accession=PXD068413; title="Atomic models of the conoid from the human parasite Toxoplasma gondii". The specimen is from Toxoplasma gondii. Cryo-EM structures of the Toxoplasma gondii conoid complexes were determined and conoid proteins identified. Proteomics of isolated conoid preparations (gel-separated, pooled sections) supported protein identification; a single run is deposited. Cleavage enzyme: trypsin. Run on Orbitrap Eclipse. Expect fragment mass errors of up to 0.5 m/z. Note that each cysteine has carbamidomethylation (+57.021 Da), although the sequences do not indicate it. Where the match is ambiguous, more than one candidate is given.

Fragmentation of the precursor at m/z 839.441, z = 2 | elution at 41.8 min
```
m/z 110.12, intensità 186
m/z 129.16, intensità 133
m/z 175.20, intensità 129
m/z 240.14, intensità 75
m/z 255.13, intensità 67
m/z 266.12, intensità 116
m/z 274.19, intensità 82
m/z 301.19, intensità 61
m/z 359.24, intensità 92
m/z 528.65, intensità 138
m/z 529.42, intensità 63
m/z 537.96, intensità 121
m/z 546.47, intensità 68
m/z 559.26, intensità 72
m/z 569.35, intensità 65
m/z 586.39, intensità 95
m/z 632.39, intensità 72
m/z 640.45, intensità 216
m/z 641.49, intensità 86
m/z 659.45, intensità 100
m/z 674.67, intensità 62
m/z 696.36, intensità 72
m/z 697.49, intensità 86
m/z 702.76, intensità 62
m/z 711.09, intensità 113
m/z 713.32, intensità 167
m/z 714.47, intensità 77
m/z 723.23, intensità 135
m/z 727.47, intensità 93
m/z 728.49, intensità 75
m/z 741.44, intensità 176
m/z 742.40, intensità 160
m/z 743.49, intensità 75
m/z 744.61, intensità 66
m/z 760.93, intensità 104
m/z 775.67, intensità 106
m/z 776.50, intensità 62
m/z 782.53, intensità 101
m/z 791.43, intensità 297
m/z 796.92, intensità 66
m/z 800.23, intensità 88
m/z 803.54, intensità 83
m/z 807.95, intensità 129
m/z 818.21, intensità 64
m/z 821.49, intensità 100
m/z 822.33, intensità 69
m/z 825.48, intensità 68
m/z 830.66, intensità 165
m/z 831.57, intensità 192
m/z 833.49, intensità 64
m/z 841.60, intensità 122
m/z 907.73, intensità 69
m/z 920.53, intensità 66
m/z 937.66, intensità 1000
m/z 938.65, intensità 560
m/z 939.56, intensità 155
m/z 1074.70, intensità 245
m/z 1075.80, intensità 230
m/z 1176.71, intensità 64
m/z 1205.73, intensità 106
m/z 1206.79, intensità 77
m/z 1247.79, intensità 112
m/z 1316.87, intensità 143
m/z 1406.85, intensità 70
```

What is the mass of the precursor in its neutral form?
In daltons, 1676.867, from (m/z − 1.00728) × 2.

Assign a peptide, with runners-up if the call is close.
GTVSQMHPLSPALSPR (prob. 0.99)

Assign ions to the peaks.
[(110.12, "immonium H"), (175.20, "y1"), (240.14, "b3-18"), (255.13, "y2-17"), (359.24, "y3"), (537.96, "y10^2"), (586.39, "b6-18"), (640.45, "y6"), (641.49, "y6 13C"), (711.09, "y13^2"), (713.32, "a7"), (727.47, "y7"), (741.44, "b7"), (821.49, "b8-17"), (830.66, "precursor-18^2"), (920.53, "y9-17"), (937.66, "y9"), (938.65, "y9 13C"), (1074.70, "y10"), (1205.73, "y11"), (1406.85, "b14")]

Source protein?
Uncharacterized protein (TGME49_226990, S8EXS4), residues 54 to 69.

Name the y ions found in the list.
y1, y3, y6, y7, y9, y10, y11 and y13.

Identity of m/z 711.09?
m/z 711.09 is due to y13^2, that is, the last 13 residues (SQMHPLSPALSPR), charge 2+.

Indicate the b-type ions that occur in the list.
b7 and b14.